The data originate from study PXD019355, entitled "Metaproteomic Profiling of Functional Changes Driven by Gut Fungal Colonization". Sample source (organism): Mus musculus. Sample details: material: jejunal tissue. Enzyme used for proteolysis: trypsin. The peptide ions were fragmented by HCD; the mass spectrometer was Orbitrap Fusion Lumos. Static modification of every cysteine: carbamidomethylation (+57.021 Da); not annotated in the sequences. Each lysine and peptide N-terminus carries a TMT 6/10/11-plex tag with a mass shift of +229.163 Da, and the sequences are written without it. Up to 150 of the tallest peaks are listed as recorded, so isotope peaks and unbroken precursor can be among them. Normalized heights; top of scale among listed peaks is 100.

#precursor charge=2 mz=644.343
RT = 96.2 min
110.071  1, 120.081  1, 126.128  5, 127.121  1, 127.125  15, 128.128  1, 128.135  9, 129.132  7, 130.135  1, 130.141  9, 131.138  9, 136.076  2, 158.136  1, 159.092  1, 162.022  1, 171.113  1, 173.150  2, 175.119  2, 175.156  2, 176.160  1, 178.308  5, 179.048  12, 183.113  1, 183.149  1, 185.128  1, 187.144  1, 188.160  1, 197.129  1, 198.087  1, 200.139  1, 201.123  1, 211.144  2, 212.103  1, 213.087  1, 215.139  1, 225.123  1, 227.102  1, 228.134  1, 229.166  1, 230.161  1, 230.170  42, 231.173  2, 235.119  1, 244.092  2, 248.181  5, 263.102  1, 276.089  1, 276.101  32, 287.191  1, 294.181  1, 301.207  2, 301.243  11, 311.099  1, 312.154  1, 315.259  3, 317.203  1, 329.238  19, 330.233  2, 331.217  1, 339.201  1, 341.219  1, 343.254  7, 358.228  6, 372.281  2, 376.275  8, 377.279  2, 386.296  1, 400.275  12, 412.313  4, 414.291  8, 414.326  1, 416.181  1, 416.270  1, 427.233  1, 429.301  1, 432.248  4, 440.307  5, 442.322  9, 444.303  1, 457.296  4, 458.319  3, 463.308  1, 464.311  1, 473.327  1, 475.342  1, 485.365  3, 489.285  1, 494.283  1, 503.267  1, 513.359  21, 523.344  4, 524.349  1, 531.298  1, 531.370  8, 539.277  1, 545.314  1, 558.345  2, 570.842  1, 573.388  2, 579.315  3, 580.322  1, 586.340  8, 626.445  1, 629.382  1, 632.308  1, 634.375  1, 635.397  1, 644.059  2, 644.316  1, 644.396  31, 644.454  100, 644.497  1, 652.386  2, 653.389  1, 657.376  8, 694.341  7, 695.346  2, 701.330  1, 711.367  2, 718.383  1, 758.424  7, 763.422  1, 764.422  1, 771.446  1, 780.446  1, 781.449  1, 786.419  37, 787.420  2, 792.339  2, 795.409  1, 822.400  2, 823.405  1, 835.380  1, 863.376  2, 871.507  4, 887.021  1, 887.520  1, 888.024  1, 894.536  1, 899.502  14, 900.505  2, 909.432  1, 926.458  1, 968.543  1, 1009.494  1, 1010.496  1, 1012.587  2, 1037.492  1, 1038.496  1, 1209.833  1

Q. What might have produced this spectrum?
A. QVEAELLPC (0.99)

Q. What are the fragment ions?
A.
- 230.170: cleaved tag
- 786.419: b5
- 276.101: y2
- 127.125: reporter
- 899.502: b6
- 179.048: y1
- 128.135: reporter
- 130.141: reporter
- 131.138: reporter
- 657.376: b4
- 586.340: b3
- 129.132: reporter
- 758.424: a5
- 358.228: b1
- 126.128: reporter
- 457.296: b2
- 871.507: a6
- 1012.587: b7
- 900.505: b6 13C
- 231.173: cleaved tag 13C
- 787.420: b5 13C
- 558.345: a3
- 330.233: a1
- 429.301: a2
- 629.382: a4
- 128.128: reporter
- 130.135: reporter
- 127.121: reporter

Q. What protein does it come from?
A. Aflatoxin B1 aldehyde reductase member 2 (Akr7a2, Q8CG76), residues 214 to 222.

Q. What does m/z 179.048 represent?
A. It is y1 at m/z 179.048: the last residue (C), charge 1+.